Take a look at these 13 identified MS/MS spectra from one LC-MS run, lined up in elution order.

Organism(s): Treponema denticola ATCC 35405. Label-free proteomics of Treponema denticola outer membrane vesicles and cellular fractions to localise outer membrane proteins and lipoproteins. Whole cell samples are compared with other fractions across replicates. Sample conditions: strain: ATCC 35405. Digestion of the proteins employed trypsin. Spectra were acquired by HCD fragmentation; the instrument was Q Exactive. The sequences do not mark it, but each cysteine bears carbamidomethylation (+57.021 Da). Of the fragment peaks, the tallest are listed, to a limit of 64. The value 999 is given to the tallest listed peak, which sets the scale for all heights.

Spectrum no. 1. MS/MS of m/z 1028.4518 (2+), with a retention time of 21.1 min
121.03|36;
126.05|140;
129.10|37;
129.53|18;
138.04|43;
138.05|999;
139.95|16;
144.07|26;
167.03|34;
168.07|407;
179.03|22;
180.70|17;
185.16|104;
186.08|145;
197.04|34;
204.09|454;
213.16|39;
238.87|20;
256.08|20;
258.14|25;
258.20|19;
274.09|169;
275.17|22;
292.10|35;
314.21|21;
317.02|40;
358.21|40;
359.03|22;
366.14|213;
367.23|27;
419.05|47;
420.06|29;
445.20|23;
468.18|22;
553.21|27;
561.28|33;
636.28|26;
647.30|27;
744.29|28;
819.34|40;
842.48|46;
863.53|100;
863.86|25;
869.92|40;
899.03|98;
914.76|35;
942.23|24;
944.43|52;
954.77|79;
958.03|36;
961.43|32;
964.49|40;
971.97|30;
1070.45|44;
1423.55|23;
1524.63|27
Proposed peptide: LVTAM(ox)THTDNHGDNEEQK (prob. 0.90)
Ion assignments:
a2: 185.16
y9: 1070.45
y7: 819.34
b2: 213.16
y1-H2O: 129.10
b4-H2O: 367.23
y5: 647.30
y13: 1524.63
y2-NH3: 258.14
y2: 275.17
b3: 314.21

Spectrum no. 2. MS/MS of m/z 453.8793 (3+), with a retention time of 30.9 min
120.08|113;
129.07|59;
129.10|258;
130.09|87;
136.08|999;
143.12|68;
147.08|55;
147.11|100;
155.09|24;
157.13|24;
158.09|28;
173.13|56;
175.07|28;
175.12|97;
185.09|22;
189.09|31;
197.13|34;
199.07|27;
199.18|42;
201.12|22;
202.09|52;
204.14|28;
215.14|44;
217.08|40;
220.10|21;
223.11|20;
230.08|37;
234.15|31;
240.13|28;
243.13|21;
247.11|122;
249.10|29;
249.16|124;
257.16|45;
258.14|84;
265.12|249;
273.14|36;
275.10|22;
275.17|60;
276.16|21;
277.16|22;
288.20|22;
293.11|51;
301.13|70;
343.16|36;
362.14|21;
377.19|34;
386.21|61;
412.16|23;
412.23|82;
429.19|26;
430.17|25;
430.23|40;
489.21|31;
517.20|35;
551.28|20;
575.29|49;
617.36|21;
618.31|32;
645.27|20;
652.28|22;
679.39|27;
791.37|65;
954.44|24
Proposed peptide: LYEYSEYHQK (prob. 0.99)
Ion assignments:
imm Y: 136.08
y1-H2O: 129.10
internal YE-CO: 265.12
a2: 249.16
y1: 147.11
y1-NH3: 130.09
y2-NH3: 258.14
y3: 412.23
internal YH: 301.13
y6: 791.37
y2: 275.17
internal YE: 293.11
y4: 575.29
y2-H2O: 257.16
internal SE: 217.08
internal YH-CO: 273.14
internal SEYH: 517.20
internal SE-CO: 189.09
internal SE-H2O: 199.07
internal YHQ: 429.19
internal EYH: 430.17
y7: 954.44
internal EYH-H2O: 412.16
b2: 277.16
internal YE-H2O: 275.10

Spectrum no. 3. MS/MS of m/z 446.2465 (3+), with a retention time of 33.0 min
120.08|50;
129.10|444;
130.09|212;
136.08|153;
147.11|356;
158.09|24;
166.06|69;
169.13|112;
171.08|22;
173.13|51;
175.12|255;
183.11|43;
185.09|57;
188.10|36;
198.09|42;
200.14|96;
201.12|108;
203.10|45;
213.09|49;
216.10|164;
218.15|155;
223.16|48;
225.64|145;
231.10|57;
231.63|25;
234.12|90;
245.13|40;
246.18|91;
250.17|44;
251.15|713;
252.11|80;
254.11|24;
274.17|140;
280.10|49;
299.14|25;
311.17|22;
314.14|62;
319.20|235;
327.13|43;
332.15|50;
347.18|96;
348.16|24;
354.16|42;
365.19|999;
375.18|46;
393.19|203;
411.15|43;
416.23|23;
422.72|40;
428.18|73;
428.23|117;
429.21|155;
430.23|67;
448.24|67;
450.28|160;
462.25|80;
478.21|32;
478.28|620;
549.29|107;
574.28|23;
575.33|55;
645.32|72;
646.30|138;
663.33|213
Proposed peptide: LHNIPVNTETAK (prob. 0.99)
Ion assignments:
b3: 365.19
b2: 251.15
b4: 478.28
y1-H2O: 129.10
y1: 147.11
y3: 319.20
y6: 663.33
y1-NH3: 130.09
internal NT: 216.10
a4: 450.28
y2: 218.15
y6-NH3: 646.30
y2-NH3: 201.12
y5: 549.29
b3-H2O: 347.18
y2-H2O: 200.14
internal HNIP: 462.25
internal HN: 252.11
y6-H2O: 645.32
y8^2+: 430.23
y4: 448.24
internal TE: 231.10
b5: 575.33
internal TE-H2O: 213.09
a2: 223.16
internal TE-CO: 203.10
internal NT-H2O: 198.09
internal NT-CO: 188.10
b3-NH3: 348.16
internal PVN: 311.17

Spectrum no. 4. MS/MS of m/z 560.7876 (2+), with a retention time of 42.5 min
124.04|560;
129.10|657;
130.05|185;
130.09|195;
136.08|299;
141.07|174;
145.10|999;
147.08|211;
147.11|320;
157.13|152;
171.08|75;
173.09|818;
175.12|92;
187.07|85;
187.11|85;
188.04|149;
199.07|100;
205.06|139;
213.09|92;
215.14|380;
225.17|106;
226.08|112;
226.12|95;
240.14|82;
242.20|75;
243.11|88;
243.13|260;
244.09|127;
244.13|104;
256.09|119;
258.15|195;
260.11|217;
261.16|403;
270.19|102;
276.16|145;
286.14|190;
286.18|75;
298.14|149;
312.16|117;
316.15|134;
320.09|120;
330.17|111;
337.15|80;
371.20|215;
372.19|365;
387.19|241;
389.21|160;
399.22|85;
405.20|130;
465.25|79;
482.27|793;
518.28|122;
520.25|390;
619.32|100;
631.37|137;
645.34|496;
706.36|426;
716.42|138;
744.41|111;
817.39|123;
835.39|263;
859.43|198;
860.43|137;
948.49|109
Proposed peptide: TAIESVMQNK (prob. 0.99)
Ion assignments:
a2: 145.10
b2: 173.09
y1-H2O: 129.10
y6: 706.36
y2: 261.16
y4: 520.25
y3-NH3: 372.19
y1: 147.11
y7: 835.39
y3-H2O: 371.20
y1-NH3: 130.09
y3: 389.21
internal ESV-H2O: 298.14
b8: 860.43
internal ESV: 316.15
y7-H2O: 817.39
internal IES-H2O: 312.16
internal IES: 330.17
y8: 948.49
y2-NH3: 244.13
y5: 619.32
b3: 286.18

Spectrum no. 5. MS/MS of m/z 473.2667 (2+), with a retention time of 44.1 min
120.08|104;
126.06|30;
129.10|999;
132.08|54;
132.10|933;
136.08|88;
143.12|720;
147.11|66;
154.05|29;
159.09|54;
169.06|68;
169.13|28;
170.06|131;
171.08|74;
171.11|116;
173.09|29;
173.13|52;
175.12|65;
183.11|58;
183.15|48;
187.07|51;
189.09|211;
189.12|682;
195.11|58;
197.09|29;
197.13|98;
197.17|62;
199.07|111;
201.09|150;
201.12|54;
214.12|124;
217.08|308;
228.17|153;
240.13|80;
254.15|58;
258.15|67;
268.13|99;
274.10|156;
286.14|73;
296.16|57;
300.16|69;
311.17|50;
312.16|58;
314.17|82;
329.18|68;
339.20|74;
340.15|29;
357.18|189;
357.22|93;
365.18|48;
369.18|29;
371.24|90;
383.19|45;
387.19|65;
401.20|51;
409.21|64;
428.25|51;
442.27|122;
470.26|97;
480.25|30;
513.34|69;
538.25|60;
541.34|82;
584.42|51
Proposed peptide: VKEALSEGL (prob. 0.99)
Ion assignments:
y1: 132.10
y2: 189.12
internal SEG: 274.10
b2: 228.17
internal KEAL: 442.27
y2-H2O: 171.11
b3: 357.22
internal EAL: 314.17
b5: 541.34
b3-H2O: 339.20
y3-H2O: 300.16
a5: 513.34
internal KEA: 329.18
y4-H2O: 387.19
internal EAL-H2O: 296.16
b4: 428.25
internal EALS: 401.20
internal KEA-H2O: 311.17

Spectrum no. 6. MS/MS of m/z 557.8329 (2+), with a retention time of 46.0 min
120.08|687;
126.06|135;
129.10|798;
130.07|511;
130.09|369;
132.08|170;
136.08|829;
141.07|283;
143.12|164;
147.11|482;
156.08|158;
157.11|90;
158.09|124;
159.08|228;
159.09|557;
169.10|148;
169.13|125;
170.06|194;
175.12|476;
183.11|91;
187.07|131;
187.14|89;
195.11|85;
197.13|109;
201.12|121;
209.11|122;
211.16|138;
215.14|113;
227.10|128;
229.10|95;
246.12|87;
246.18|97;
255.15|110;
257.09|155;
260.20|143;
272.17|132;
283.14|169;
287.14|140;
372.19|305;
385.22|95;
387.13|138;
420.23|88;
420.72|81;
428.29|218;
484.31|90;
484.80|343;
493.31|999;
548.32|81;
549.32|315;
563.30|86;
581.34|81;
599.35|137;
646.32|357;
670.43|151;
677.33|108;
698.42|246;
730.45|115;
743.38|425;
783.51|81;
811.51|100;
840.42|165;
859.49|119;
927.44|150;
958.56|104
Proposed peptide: RVEITVIRE (prob. 0.90)
Ion assignments:
prec-NH3^2+: 549.32
b6: 698.42
a6: 670.43
y2-NH3: 287.14
b5: 599.35
y7: 859.49
y6: 730.45
y8: 958.56
b7: 811.51
b3: 385.22
b8^2+: 484.31
b5-H2O: 581.34
a7: 783.51

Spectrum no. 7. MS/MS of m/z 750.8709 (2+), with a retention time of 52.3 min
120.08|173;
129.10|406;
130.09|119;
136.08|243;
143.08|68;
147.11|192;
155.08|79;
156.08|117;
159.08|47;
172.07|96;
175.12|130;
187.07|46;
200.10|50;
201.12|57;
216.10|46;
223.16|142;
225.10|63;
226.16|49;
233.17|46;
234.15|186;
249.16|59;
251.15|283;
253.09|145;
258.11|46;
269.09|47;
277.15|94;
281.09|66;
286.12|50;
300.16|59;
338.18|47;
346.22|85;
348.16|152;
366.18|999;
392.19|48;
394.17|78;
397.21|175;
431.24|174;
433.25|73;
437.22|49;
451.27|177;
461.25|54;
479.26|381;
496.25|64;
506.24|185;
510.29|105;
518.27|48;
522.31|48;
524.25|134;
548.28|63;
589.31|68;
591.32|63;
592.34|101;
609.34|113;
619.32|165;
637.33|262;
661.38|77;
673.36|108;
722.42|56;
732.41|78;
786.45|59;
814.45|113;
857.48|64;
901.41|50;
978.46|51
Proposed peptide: NGNTEQALYLYSK (prob. 0.99)
Ion assignments:
y1-H2O: 129.10
imm Y: 136.08
y1: 147.11
y2: 234.15
y3: 397.21
y1-NH3: 130.09
y5: 673.36
y4: 510.29
b2: 172.07
y7: 857.48
y6: 786.45
b3: 286.12
b3-NH3: 269.09

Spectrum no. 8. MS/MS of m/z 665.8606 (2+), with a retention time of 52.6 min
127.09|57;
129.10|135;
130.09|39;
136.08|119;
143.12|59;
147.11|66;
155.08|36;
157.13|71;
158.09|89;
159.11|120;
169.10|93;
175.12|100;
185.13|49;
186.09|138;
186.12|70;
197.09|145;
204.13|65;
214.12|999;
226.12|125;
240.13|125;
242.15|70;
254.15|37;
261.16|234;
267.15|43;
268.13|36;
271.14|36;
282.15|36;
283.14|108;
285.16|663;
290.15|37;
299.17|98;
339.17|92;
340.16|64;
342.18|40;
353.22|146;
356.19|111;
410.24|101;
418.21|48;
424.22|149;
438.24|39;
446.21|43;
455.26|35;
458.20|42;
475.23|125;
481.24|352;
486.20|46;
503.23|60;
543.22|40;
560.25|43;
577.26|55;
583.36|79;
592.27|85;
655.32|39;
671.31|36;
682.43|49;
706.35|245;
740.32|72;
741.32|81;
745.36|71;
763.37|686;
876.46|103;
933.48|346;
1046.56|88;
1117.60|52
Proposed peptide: VNALGIGPQGYGGK (prob. 0.99)
Ion assignments:
b2: 214.12
y8: 763.37
b3: 285.16
y5: 481.24
y10: 933.48
y7: 706.35
y3: 261.16
y4: 424.22
b2-NH3: 197.09
internal NA: 186.09
y1-H2O: 129.10
internal PQ: 226.12
imm Y: 136.08
internal NALG: 356.19
internal GPQ: 283.14
y9: 876.46
internal NAL: 299.17
internal NA-CO: 158.09
y11: 1046.56
y6-NH3: 592.27
internal AL-CO: 157.13
a2: 186.12
internal ALG: 242.15
y1: 147.11
y2: 204.13
internal GPQG: 340.16
internal PQGYG: 503.23
internal GP-CO: 127.09
y12: 1117.60
internal AL: 185.13
internal PQGYGG: 560.25
b3-H2O: 267.15
y1-NH3: 130.09
b5-NH3: 438.24
internal GP: 155.08
b3-NH3: 268.13
b5: 455.26
Likely co-fragmented peptide: IRELAVQASNGIYSAEDR (3+, m/z 664.68): y1 175.12, y2 290.15, y5 577.26, b5 583.36, b6 682.43, y6 740.32

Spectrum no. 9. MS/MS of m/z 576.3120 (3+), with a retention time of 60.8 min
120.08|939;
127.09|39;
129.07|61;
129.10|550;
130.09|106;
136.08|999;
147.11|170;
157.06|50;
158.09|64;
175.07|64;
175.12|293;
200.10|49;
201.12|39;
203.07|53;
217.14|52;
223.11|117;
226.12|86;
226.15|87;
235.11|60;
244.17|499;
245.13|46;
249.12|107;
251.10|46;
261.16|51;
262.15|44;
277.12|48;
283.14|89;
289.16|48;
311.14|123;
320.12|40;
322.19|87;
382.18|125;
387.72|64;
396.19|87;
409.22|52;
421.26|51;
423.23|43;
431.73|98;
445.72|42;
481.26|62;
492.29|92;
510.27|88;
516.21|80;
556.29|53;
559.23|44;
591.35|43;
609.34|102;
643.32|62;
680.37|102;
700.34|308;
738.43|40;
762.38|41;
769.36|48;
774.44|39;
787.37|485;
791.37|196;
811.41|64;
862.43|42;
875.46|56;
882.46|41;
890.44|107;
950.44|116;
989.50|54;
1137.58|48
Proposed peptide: FKERDDVVFYALPK (prob. 0.90)
Ion assignments:
imm Y: 136.08
imm F: 120.08
y1-H2O: 129.10
y2: 244.17
b6: 791.37
y1: 147.11
internal FYA: 382.18
internal FY: 311.14
b7: 890.44
y1-NH3: 130.09
internal FY-CO: 283.14
y2-H2O: 226.15
b6^2+: 396.19
internal ERDD: 516.21
internal YA: 235.11
b8: 989.50
y5: 591.35
b7^2+: 445.72
y6: 738.43

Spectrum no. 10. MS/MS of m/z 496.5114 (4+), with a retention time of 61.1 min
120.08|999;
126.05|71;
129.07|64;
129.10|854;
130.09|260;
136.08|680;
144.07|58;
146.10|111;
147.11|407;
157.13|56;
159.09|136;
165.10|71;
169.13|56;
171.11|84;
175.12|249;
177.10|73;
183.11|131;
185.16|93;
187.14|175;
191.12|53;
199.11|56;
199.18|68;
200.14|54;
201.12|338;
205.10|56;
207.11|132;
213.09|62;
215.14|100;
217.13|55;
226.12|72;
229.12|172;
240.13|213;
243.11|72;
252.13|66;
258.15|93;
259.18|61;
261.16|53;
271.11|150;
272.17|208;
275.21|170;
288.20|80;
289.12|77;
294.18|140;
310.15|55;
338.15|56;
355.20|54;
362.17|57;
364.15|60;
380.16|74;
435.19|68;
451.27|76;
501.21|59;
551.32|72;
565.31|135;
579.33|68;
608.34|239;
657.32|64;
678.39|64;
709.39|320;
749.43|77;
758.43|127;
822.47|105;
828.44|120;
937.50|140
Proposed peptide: NGNKYEQVLDITGFEKK (prob. 0.90)
Ion assignments:
imm F: 120.08
y1-H2O: 129.10
imm Y: 136.08
y1: 147.11
y6: 709.39
y1-NH3: 130.09
y5: 608.34
y2: 275.21
y8: 937.50
y7: 822.47
y4: 551.32
internal TGFE: 435.19
y6^2+: 355.20

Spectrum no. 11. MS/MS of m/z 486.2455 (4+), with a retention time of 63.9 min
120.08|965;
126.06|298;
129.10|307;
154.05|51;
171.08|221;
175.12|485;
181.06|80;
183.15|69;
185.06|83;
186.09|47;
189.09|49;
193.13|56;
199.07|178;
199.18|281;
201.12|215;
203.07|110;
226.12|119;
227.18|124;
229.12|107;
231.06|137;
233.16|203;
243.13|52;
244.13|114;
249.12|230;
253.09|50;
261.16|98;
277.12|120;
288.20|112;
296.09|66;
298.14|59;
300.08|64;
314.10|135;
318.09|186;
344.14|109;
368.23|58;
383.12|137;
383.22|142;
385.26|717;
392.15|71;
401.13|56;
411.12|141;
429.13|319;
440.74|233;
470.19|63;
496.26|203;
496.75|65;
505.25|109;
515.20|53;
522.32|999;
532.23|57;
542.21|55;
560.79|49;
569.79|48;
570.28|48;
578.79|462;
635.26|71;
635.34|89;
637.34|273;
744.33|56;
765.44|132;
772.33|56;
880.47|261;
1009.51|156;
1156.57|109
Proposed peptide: ESDDLLIFEDKDHPLR (prob. 0.99)
Ion assignments:
y4: 522.32
imm F: 120.08
y3: 385.26
y1: 175.12
y9^2+: 578.79
b4-H2O: 429.13
internal LL-CO: 199.18
y5: 637.34
y7: 880.47
y7^2+: 440.74
internal FE-CO: 249.12
internal DL-CO: 201.12
internal IF-CO: 233.16
internal SDD: 318.09
b2-H2O: 199.07
y8: 1009.51
y6^2+: 383.22
internal DD: 231.06
b3-H2O: 314.10
y6: 765.44
internal LL: 227.18
internal FE: 277.12
internal DK: 244.13
y2: 288.20
internal SD: 203.07
y9: 1156.57
internal DDL: 344.14
y8^2+: 505.25
internal DL: 229.12
internal IF: 261.16
y10^2+: 635.34
internal SD-H2O: 185.06
internal FED: 392.15
internal SDD-H2O: 300.08
y3-NH3: 368.23
y3^2+: 193.13
b5-H2O: 542.21
internal DH: 253.09
a2: 189.09
y9-H2O^2+ 13C: 570.28
y9-H2O^2+: 569.79

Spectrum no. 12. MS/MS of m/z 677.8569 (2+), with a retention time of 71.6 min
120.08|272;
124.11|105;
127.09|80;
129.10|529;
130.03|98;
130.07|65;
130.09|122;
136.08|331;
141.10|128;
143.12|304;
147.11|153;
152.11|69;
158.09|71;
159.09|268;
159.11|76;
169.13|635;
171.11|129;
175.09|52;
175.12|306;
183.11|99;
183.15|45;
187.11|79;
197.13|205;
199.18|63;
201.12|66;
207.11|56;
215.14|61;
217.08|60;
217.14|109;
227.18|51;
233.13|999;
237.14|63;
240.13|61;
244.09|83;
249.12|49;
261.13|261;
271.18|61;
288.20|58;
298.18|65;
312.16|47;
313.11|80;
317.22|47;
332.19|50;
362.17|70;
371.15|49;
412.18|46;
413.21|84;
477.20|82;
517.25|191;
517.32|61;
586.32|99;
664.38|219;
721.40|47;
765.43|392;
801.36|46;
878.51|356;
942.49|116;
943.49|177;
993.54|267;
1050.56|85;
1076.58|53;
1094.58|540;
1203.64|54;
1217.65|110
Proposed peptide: M(ox)ITDLTFTQLR (prob. 0.99)
Ion assignments:
a2: 233.13
y9: 1094.58
y6: 765.43
y7: 878.51
y1: 175.12
imm F: 120.08
y8: 993.54
b2: 261.13
y5: 664.38
b2-CH4SO: 197.13
b4-CH4SO: 413.21
b4: 477.20
y1-NH3: 158.09
b3: 362.17
b3-CH4SO: 298.18
y2-NH3: 271.18
internal IT: 215.14
internal TD: 217.08
y2: 288.20
y9-H2O: 1076.58
internal TF: 249.12

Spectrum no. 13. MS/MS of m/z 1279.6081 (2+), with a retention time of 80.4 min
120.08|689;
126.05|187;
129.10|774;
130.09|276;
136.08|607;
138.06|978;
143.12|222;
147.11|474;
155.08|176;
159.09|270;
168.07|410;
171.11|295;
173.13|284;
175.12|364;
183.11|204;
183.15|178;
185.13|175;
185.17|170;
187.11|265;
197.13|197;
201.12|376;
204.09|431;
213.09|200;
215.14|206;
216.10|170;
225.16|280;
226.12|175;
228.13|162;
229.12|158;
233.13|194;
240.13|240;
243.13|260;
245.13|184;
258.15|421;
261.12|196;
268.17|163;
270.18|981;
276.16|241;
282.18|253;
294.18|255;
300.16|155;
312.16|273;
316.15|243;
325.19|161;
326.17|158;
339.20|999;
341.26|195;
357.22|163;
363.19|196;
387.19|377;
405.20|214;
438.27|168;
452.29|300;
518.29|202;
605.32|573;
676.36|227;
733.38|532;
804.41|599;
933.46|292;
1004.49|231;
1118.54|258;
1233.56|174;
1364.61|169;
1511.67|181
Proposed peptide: VGIVSIDFSEFMDNAEAGASLEEK (prob. 0.98)
Ion assignments:
b3: 270.18
a2: 129.10
imm F: 120.08
y8: 804.41
y5: 605.32
y7: 733.38
y1: 147.11
y2-H2O: 258.15
y3-H2O: 387.19
internal SI: 201.12
internal GI: 171.11
y9: 933.46
internal SI-CO: 173.13
y1-NH3: 130.09
internal VS: 187.11
internal LE: 243.13
y11: 1118.54
internal SID: 316.15
y2: 276.16
y10: 1004.49
y6: 676.36
internal GI-CO: 143.12
y3: 405.20
internal LE-CO: 215.14
internal SI-H2O: 183.11
y4: 518.29
y14: 1511.67
y12: 1233.56
internal GAS: 216.10
y13: 1364.61
b5-H2O: 438.27
internal GIVS: 357.22
internal ID: 229.12